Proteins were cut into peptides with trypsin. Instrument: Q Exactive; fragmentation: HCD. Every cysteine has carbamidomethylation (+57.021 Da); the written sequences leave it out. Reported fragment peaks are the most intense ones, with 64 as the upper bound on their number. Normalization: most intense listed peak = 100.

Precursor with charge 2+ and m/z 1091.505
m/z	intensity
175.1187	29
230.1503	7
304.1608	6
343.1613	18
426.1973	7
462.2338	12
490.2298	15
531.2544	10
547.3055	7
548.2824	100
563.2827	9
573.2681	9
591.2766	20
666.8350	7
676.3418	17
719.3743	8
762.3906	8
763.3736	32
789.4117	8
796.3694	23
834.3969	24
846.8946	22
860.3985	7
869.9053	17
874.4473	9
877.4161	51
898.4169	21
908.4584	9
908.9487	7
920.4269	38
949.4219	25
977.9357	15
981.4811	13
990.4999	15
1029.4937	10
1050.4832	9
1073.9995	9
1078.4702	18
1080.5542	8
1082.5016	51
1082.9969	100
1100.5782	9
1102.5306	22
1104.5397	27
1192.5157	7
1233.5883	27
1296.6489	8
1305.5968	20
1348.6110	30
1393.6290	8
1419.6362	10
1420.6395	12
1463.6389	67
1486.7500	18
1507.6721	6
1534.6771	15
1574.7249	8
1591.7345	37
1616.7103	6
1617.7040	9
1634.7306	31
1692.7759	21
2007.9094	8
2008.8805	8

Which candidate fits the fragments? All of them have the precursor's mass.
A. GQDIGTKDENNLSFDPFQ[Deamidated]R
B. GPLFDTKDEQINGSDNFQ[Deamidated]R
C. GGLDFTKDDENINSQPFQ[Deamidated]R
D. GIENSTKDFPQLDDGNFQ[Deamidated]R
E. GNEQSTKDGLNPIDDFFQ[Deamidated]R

Choose C, GGLDFTKDDENINSQPFQ[Deamidated]R.

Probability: 99%
Identified fragments: 175.1187 [y1], 230.1503 [internal TK], 304.1608 [y2], 343.1613 [b4], 462.2338 [a5], 490.2298 [b5], 531.2544 [y4-17], 548.2824 [y4], 563.2827 [a6], 573.2681 [b6-18], 591.2766 [b6], 676.3418 [y5], 719.3743 [b7], 763.3736 [y6], 796.3694 [y13^2], 834.3969 [b8], 846.8946 [y14^2], 877.4161 [y7], 920.4269 [y15^2], 949.4219 [b9], 977.9357 [y16^2], 990.4999 [y8], 1078.4702 [b10], 1082.5016 [parent-18^2], 1082.9969 [parent-17^2], 1104.5397 [y9], 1192.5157 [b11], 1233.5883 [y10], 1305.5968 [b12], 1348.6110 [y11], 1419.6362 [b13], 1420.6395 [b13 iso1], 1463.6389 [y12], 1591.7345 [y13], 1616.7103 [b15-18], 1617.7040 [b15-17], 1634.7306 [b15], 1692.7759 [y14], 2007.9094 [b18]